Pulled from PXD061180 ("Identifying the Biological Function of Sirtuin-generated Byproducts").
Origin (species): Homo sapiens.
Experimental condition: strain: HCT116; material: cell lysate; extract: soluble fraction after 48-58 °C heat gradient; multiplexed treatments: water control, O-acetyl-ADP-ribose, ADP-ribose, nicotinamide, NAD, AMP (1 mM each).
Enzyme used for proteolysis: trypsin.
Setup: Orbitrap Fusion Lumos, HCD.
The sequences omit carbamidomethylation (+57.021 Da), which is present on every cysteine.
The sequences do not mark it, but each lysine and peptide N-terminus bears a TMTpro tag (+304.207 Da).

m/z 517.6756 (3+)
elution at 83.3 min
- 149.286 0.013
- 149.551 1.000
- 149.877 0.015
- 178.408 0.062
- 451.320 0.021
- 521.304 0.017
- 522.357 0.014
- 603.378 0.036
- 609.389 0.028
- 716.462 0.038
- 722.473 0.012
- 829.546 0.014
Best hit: LGQLLLSAK (90%)
Mods: only the fixed ones
Error: -0.2 ppm
Bonds covered: 6 of 8
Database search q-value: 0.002
Protein match: Serine/threonine-protein kinase ATR (ATR, Q13535)
Location: 1804-1812
Protein's organism: Homo sapiens
Order not shown by the fragments: L1-Q3
Assignments:
451.320 → y1
522.357 → y2
609.389 → y3
722.473 → y4
603.378 → b3
716.462 → b4
829.546 → b5